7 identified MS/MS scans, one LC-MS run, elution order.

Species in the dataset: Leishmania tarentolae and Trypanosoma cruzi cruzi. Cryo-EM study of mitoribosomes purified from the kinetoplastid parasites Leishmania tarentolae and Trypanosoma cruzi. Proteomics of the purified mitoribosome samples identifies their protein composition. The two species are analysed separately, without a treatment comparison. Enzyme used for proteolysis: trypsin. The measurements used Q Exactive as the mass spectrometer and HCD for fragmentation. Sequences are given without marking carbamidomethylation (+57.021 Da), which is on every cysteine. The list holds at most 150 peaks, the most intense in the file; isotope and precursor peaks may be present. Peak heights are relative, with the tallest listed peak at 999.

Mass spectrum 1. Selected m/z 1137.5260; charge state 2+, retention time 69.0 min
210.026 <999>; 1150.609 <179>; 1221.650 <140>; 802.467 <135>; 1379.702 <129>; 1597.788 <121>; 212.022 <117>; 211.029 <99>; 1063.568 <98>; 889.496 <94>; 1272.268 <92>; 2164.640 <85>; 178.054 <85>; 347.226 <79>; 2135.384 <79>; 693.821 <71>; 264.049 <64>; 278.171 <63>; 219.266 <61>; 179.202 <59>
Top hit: ETSNSSAAM[Oxidation]SAASSSSPASSLTVK (90%)
Labelled peaks: 347.226 is y3, 802.467 is y8, 889.496 is y9, 1063.568 is y11, 1150.609 is y12, 1221.650 is y13, 1379.702 is y15, 1597.788 is y17

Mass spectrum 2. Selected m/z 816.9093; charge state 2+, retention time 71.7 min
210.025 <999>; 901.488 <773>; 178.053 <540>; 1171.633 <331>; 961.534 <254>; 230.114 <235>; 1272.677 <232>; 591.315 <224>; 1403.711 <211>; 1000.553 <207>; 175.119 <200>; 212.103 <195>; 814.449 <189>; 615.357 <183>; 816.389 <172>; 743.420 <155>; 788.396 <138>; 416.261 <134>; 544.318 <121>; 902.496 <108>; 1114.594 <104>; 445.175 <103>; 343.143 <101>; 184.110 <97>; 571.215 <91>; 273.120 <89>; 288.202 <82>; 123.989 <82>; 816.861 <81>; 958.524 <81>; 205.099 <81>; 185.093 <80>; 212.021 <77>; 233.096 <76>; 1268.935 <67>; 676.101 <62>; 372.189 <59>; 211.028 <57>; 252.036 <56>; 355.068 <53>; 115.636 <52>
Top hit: QTMTGNVSAQAQQLR (99%)
Labelled peaks: 175.119 is y1, 205.099 is int. TM-28, 212.103 is b2-18, 230.114 is b2, 233.096 is int. TM, 273.120 is int. TGN, 288.202 is y2, 343.143 is b3-18, 372.189 is int. TGNV, 416.261 is y3, 445.175 is b4-17, 544.318 is y4, 615.357 is y5, 743.420 is y6, 814.449 is y7, 901.488 is y8, 902.496 is y8+i, 1000.553 is y9, 1114.594 is y10, 1171.633 is y11, 1272.677 is y12, 1403.711 is y13

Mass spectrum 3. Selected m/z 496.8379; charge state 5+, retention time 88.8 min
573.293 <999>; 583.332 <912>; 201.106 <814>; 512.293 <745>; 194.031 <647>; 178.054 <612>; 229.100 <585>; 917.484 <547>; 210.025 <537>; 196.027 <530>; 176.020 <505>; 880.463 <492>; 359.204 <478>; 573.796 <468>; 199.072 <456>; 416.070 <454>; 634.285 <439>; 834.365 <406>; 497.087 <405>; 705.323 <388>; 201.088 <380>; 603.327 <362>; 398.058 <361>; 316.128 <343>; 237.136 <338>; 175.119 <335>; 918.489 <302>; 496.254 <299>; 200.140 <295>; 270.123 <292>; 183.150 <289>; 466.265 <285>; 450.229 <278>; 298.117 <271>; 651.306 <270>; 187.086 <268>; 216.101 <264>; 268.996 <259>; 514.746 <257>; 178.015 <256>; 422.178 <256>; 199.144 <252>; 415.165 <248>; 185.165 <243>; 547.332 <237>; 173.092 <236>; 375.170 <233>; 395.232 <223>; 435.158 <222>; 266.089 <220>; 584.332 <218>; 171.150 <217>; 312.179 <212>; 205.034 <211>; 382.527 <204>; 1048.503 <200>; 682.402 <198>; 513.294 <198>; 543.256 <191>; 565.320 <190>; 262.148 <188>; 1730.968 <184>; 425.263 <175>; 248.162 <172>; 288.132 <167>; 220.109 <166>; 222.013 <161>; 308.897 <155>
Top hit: AKSMTDAEWESVPMADKHAFTK (90%)
Labelled peaks: 200.140 is b2, 248.162 is y2, 382.527 is y10^3, 395.232 is y3, 415.165 is int. PMAD, 435.158 is int. SMTD, 466.265 is y4, 573.293 is y10^2, 573.796 is y10^2+i, 603.327 is y5, 634.285 is b6, 705.323 is b7, 834.365 is b8, 917.484 is y8, 918.489 is y8+i

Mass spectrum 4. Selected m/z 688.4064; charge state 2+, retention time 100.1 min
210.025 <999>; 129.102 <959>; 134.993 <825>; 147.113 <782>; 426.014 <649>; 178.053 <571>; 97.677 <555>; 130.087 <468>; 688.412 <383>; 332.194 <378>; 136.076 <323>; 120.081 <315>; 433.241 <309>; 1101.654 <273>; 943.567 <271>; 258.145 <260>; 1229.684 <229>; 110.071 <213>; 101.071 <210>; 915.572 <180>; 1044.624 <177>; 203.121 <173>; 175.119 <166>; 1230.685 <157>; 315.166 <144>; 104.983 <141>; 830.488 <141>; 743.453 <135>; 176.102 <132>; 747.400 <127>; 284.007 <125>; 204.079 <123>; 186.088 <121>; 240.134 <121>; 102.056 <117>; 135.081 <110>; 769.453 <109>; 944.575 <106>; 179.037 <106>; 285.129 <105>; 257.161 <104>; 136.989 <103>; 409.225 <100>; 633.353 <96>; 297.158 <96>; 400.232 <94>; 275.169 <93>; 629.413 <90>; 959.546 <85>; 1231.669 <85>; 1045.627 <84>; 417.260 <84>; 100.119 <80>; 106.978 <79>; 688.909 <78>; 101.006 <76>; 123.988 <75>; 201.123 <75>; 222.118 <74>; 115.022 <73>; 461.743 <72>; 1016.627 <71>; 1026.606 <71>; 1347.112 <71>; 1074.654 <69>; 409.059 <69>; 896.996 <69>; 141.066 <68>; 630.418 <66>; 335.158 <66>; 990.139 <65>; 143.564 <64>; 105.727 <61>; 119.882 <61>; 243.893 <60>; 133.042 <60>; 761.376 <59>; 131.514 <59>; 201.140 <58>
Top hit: LFRLVNSLTGQK (99%)
Labelled peaks: 101.071 is imm. Q, 120.081 is imm. F, 129.102 is y1-18, 130.087 is y1-17, 147.113 is y1, 257.161 is y2-18, 258.145 is y2-17, 275.169 is y2, 315.166 is y3-17, 332.194 is y3, 400.232 is b3-17, 417.260 is b3, 433.241 is y4, 629.413 is b5, 630.418 is b5+i, 633.353 is y6, 743.453 is b6, 747.400 is y7, 830.488 is b7, 915.572 is a8, 943.567 is b8, 944.575 is b8+i, 959.546 is y9, 1016.627 is a9, 1026.606 is b9-18, 1044.624 is b9, 1045.627 is b9+i, 1101.654 is b10, 1229.684 is b11, 1230.685 is b11+i

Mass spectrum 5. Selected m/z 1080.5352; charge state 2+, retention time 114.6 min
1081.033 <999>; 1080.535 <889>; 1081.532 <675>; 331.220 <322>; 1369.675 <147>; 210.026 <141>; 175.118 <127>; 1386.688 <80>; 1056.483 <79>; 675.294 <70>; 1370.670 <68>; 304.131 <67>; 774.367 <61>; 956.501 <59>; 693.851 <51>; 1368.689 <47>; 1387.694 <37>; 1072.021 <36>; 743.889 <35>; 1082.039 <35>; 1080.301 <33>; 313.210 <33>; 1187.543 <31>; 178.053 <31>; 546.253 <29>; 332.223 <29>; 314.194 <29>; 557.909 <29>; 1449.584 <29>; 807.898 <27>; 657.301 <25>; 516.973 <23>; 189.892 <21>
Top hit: TAMLEEVPANMPVTMVDRR (90%)
Labelled peaks: 175.118 is y1, 304.131 is b3, 313.210 is y2-18, 314.194 is y2-17, 331.220 is y2, 332.223 is y2+i, 546.253 is b5, 657.301 is b6-18, 675.294 is b6, 693.851 is y12^2, 774.367 is b7, 807.898 is y14^2, 956.501 is y8-17, 1056.483 is b10, 1072.021 is precursor-17^2, 1080.535 is precursor^2, 1081.033 is precursor^2+i, 1081.532 is precursor^2+2i, 1082.039 is precursor^2+3i, 1187.543 is b11, 1368.689 is y12-18, 1369.675 is y12-17, 1370.670 is y12-17+i, 1386.688 is y12, 1387.694 is y12+i

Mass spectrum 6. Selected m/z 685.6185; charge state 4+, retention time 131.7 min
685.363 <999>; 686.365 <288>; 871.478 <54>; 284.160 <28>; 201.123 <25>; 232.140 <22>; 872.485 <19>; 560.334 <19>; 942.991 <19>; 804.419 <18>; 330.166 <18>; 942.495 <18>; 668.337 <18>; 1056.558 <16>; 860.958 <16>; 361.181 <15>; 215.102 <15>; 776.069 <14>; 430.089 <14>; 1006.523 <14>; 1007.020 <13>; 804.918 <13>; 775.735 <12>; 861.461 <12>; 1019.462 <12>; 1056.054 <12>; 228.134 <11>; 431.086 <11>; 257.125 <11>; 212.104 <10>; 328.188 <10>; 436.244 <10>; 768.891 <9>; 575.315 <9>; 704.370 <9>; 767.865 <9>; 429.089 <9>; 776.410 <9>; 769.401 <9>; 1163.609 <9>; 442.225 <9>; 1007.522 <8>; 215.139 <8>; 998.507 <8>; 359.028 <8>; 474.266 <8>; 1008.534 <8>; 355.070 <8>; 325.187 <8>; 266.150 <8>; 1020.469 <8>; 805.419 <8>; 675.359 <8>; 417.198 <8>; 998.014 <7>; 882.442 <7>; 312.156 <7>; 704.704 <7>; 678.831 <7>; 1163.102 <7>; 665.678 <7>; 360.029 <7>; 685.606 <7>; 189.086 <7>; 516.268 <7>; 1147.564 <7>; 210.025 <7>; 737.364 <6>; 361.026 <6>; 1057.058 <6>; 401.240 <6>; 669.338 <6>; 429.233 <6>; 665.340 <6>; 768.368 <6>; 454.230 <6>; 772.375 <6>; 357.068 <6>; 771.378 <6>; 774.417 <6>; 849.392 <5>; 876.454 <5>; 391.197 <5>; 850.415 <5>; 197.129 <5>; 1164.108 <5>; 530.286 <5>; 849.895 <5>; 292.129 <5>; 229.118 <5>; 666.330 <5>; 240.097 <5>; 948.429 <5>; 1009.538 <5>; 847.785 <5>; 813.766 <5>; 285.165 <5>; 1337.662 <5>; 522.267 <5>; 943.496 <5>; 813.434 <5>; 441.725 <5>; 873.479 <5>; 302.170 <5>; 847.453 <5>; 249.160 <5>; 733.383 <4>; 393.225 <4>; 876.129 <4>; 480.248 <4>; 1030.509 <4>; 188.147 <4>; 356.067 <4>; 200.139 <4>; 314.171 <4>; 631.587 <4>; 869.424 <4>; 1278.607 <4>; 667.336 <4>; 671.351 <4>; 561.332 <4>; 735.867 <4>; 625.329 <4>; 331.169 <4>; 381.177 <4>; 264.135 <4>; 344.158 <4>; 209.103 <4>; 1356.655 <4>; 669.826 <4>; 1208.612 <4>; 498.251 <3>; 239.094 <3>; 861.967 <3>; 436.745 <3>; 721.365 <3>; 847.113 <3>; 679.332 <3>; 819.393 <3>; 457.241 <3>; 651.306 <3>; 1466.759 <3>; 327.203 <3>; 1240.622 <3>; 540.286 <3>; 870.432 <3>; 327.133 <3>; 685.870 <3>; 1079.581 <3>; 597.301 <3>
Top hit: LSTLDVVQYLAAKEEAHPVDWAKR (99%)
Labelled peaks: 201.123 is b2, 284.160 is b3-18, 285.165 is b3-18+i, 302.170 is b3, 312.156 is int. PVD, 314.171 is int. DVV, 327.203 is int. VVQ, 328.188 is int. LDV, 330.166 is int. TLD, 331.169 is int. TLD+i, 391.197 is int. VQY, 417.198 is int. STLD, 429.233 is int. TLDV, 436.244 is y7^2, 436.745 is y7^2+i, 530.286 is b5, 540.286 is y9^2, 560.334 is y4, 561.332 is y4+i, 671.351 is y17^3, 675.359 is y5, 704.370 is y18^3, 704.704 is y18^3+i, 733.383 is y12^2, 768.891 is y13^2, 774.417 is y6, 775.735 is y20^3, 776.069 is y20^3+i, 776.410 is y20^3+2i, 804.419 is y14^2, 804.918 is y14^2+i, 805.419 is y14^2+2i, 813.434 is y21^3, 813.766 is y21^3+i, 847.113 is y22^3, 847.453 is y22^3+i, 847.785 is y22^3+2i, 860.958 is y15^2, 861.461 is y15^2+i, 861.967 is y15^2+2i, 871.478 is y7, 872.485 is y7+i, 876.129 is y23^3, 942.495 is y16^2, 942.991 is y16^2+i, 943.496 is y16^2+2i, 998.014 is y17-17^2, 998.507 is y17-17^2+i, 1006.523 is y17^2, 1007.020 is y17^2+i, 1007.522 is y17^2+2i, 1056.054 is y18^2, 1056.558 is y18^2+i, 1057.058 is y18^2+2i, 1079.581 is y9, 1163.102 is y20^2, 1163.609 is y20^2+i, 1164.108 is y20^2+2i, 1208.612 is y10, 1337.662 is y11

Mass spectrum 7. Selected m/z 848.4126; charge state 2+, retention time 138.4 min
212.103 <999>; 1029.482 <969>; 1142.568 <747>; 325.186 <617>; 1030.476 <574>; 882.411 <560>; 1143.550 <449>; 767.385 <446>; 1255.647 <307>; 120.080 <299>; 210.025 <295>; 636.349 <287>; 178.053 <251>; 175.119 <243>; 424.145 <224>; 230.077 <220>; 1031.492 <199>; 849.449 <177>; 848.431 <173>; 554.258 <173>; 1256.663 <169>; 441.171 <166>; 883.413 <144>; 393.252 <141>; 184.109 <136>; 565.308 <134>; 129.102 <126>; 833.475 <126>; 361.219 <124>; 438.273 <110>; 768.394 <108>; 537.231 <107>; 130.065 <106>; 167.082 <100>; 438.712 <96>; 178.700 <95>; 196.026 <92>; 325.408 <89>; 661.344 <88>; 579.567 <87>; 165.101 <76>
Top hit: DNPNLLFDMAGFSVR (99%)
Labelled peaks: 120.080 is imm. F, 175.119 is y1, 184.109 is int. NP-28, 212.103 is int. NP, 230.077 is b2, 325.186 is int. PNL, 361.219 is y3, 424.145 is b4-17, 438.273 is int. PNLL, 441.171 is b4, 537.231 is b5-17, 554.258 is b5, 565.308 is y5, 636.349 is y6, 767.385 is y7, 768.394 is y7+i, 882.411 is y8, 883.413 is y8+i, 1029.482 is y9, 1142.568 is y10, 1255.647 is y11